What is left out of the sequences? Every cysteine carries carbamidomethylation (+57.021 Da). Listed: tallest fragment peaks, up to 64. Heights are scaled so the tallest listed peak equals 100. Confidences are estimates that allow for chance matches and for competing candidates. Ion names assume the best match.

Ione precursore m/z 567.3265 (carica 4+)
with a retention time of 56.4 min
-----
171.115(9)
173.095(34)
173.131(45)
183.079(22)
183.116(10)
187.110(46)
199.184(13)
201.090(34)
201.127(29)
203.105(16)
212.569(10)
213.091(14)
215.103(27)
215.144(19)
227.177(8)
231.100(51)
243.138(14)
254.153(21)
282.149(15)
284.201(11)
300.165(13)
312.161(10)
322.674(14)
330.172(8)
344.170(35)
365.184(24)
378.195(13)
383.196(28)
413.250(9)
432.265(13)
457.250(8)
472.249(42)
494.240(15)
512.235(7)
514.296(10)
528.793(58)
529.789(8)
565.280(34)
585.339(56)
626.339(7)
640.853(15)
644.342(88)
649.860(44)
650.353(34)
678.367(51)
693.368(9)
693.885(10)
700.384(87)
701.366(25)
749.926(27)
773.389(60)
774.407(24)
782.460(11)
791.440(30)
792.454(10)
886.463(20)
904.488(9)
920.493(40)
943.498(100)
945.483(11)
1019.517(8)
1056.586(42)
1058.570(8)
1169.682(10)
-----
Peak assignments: y8 at 943.498, y8++ at 472.249, y9 at 1056.586, y9++ at 528.793, y10 at 1169.682, y10++ at 585.339, b16++ at 904.488, b3-H2O at 282.149, a2 at 201.127
Possible peptides:
1) LDAELQLSARLIQQEVGRAR 60%
2) another sequence or form 40%

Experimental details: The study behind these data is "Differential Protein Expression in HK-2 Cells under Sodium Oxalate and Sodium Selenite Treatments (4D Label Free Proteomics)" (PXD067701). The sample material stems from Homo sapiens. Experimental condition: strain: HK-2; material: cells. Protein digestion was performed with trypsin. Setup: Q Exactive, HCD.